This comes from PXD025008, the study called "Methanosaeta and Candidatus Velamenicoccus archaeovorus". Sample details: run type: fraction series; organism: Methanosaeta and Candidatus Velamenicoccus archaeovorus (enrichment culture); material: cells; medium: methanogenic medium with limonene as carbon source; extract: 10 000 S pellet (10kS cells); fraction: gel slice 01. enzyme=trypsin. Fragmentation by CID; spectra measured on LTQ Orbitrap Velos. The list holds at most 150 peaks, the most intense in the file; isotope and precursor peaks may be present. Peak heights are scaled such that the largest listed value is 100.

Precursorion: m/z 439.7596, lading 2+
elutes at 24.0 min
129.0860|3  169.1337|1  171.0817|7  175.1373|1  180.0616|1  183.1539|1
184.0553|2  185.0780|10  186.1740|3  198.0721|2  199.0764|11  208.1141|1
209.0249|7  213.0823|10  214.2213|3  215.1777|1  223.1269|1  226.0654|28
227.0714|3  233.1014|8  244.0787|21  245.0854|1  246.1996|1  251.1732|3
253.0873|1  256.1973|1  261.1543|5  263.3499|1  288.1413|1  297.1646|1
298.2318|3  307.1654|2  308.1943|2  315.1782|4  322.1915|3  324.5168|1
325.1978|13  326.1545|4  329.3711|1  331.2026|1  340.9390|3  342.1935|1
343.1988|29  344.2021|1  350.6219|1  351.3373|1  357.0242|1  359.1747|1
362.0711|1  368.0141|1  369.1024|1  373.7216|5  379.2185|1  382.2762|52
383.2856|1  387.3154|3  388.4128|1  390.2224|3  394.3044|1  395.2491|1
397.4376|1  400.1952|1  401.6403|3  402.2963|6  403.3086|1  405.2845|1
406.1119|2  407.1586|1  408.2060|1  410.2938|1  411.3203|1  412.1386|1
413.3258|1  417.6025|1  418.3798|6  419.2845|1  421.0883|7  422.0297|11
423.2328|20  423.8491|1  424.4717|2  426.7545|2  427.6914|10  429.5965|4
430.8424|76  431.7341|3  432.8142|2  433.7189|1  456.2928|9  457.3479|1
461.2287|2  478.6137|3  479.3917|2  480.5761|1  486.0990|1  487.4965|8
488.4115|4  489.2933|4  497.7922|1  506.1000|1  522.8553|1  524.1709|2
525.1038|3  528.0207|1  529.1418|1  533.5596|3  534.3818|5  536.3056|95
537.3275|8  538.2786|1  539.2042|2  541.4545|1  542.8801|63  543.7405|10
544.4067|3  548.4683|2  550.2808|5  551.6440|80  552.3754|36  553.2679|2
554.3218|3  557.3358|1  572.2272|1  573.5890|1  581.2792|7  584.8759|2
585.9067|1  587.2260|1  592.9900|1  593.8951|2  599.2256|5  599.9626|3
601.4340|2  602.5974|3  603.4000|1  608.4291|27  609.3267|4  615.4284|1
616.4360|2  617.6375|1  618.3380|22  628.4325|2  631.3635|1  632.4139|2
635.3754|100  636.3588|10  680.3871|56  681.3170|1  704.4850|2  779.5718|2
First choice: DKVITFR, probability 0.30; other, probability 0.70
Precursor neutral mass: 877.505 Da
Annotated peaks: 322.1915: y2+, 325.1978: b3-H2O+, 343.1988: b3+, 344.2021: b3+ isotope, 373.7216: y6-NH3++, 423.2328: y3+, 456.2928: b4+, 536.3056: y4+, 557.3358: b5+, 618.3380: y5-NH3+, 635.3754: y5+